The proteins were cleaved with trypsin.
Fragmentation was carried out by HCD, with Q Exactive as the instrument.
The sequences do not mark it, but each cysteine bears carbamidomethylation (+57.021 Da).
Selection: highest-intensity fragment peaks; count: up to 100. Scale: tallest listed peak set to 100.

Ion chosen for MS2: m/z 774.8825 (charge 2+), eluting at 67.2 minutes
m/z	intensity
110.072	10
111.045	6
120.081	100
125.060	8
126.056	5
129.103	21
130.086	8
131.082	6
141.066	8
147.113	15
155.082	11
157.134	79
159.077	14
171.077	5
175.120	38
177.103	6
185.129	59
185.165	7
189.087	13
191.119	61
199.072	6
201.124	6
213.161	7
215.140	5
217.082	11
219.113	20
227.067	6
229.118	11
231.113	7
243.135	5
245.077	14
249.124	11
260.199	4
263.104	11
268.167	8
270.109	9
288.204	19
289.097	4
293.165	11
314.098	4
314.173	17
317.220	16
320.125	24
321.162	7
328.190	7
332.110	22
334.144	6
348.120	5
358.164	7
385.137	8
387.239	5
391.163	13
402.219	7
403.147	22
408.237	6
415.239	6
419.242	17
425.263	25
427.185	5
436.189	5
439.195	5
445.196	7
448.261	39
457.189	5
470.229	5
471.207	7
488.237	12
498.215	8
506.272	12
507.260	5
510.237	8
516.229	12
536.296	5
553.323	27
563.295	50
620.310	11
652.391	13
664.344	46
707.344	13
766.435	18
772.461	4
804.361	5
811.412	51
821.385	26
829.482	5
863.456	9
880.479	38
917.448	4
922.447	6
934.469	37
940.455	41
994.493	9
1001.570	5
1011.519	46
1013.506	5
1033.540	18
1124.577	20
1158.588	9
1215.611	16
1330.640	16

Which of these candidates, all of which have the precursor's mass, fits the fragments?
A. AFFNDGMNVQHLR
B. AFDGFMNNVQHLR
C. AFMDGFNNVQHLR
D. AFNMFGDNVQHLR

B fits best. The number of matched b and y ions is 8 for A, 14 for B, 9 for C and 8 for D.

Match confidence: probable, 90%
Assignments:
immonium H	110.072
immonium F	120.081
y1	175.120
a2	191.119
b2	219.113
y2	288.204
int(FDG)	320.125
b3	334.144
b4	391.163
y3-NH3	408.237
y3	425.263
y4-NH3	536.296
y4	553.323
y5	652.391
y6	766.435
y7-NH3	863.456
y7	880.479
y8-NH3	994.493
y8	1011.519
y9	1158.588
y10	1215.611
y11	1330.640